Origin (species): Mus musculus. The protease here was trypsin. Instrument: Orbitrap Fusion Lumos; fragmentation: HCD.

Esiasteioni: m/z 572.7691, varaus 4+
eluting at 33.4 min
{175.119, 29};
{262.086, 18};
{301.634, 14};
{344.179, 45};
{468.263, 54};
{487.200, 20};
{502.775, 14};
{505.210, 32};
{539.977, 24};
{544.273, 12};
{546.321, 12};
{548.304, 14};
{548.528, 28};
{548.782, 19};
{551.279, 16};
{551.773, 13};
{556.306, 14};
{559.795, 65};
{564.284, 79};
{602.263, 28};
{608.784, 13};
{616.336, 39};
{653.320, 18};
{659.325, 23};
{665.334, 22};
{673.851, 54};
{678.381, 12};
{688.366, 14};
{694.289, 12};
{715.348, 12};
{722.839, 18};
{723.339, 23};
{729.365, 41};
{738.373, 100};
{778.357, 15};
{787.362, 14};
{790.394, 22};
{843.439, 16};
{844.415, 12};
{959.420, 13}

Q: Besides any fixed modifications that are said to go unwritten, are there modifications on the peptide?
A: Affirmative: carbamidomethylation on C2 and phosphorylation on S11.

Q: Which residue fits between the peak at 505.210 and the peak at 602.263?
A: The gap is 97.053, which matches proline (P), residue mass 97.053.

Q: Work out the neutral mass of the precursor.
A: Neutral mass: 2287.047 Da; formula: (m/z − 1.00728) × 4.

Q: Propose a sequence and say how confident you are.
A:
* TC(+57.02)KDPIEDINS(+79.97)PEHIQRR | 0.99

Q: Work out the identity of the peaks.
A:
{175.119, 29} [y1];
{262.086, 18} [b2];
{301.634, 14} [b5++];
{344.179, 45} [unknown];
{468.263, 54} [y7++];
{487.200, 20} [b4-H2O];
{502.775, 14} [y8-H3PO4++];
{505.210, 32} [b4];
{539.977, 24} [unknown];
{544.273, 12} [unknown];
{546.321, 12} [unknown];
{548.304, 14} [unknown];
{548.528, 28} [unknown];
{548.782, 19} [unknown];
{551.279, 16} [unknown];
{551.773, 13} [unknown];
{556.306, 14} [unknown];
{559.795, 65} [y9-H3PO4++];
{564.284, 79} [unknown];
{602.263, 28} [b5];
{608.784, 13} [y9++];
{616.336, 39} [y10-H3PO4++];
{653.320, 18} [unknown];
{659.325, 23} [unknown];
{665.334, 22} [y10++];
{673.851, 54} [y11-H3PO4++];
{678.381, 12} [unknown];
{688.366, 14} [unknown];
{694.289, 12} [unknown];
{715.348, 12} [b6];
{722.839, 18} [y11++];
{723.339, 23} [y11++ 13C];
{729.365, 41} [unknown];
{738.373, 100} [y12-H3PO4++];
{778.357, 15} [y12-H2O++];
{787.362, 14} [y12++];
{790.394, 22} [unknown];
{843.439, 16} [y14-H3PO4++];
{844.415, 12} [unknown];
{959.420, 13} [b8]

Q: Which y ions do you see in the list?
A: y1, y7, y9, y10, y11 and y12.

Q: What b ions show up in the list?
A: b2, b4, b5, b6 and b8.

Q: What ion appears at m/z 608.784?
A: Assignment for m/z 608.784: y9++, i.e. the last 9 residues (NSPEHIQRR), charge 2+.

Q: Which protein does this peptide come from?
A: Gamma-aminobutyric acid type B receptor subunit 2 (Gabbr2, Q80T41), residues 873 to 890.